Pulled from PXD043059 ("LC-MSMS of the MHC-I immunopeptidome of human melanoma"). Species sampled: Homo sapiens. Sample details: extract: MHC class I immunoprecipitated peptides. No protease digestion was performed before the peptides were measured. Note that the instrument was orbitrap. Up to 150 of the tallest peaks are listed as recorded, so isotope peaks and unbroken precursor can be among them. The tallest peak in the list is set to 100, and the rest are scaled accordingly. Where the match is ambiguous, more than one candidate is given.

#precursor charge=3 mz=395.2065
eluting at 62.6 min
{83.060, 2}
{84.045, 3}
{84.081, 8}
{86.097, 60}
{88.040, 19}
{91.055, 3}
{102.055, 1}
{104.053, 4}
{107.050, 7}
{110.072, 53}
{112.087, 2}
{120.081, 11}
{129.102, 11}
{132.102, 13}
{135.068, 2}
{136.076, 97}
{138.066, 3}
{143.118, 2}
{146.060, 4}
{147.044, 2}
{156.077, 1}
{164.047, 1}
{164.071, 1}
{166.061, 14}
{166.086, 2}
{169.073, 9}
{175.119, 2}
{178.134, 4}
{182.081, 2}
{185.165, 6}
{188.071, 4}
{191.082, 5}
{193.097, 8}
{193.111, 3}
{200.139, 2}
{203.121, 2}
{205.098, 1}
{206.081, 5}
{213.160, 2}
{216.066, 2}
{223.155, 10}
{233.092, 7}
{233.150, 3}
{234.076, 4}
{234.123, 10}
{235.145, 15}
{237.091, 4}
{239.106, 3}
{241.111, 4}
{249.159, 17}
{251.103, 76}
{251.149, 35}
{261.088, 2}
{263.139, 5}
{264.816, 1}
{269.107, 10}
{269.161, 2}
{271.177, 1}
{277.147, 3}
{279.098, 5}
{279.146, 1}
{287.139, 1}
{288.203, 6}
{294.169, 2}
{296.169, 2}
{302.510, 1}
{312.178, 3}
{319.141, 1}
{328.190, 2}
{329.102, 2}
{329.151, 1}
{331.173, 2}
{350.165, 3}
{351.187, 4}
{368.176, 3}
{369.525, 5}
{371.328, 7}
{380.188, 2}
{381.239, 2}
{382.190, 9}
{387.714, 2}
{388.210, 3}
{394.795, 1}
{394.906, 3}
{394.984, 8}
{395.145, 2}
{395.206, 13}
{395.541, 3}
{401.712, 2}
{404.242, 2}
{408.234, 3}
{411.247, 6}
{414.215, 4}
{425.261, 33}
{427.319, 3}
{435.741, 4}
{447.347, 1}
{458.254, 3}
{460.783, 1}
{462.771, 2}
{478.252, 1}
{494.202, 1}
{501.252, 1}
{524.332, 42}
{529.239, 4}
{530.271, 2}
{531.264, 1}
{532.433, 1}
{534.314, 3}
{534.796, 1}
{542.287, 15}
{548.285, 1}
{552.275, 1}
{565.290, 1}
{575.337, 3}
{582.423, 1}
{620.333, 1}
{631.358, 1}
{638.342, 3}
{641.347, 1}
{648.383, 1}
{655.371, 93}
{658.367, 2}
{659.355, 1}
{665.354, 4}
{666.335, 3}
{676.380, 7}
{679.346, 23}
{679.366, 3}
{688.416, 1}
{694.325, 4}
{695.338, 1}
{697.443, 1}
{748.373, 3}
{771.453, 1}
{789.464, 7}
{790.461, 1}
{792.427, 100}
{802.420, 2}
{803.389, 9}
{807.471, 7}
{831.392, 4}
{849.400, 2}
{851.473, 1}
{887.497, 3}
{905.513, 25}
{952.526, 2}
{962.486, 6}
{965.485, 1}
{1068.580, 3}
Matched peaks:
132.102	y1
288.203	y2
425.261	y3
524.332	y4
655.371	y5
328.190	y5++
792.427	y6
264.816	y6+++
905.513	y7
302.510	y7+++
1068.580	y8
534.796	y8++
279.098	b2
529.239	b4
271.177	y2-NH3
408.234	y3-NH3
638.342	y5-NH3
388.210	y6-NH3++
261.088	b2-H2O
88.040	a1
251.103	a2
395.206	p+++
223.155	int LH-CO
241.111	int HM-CO
251.149	int LH
269.107	int HM
294.169	int HR
368.176	int HMV
382.190	int LHM
414.215	int YLH
86.097	Imm-L/I
104.053	Imm-M
110.072	Imm-H
112.087	Imm-R-NH3
136.076	Imm-Y
395.541	p+++ isotope
Best match: DYLHMVHRL [secure, 99%]
Mods: none; Formula: C53H82N16O13S; Calculated mass: 1182.5968 Da; Explained intensity: 64%; Bond coverage: 8 of 8; Organism: Homo sapiens; Neutral mass: 1182.598 Da; Order taken from the database: none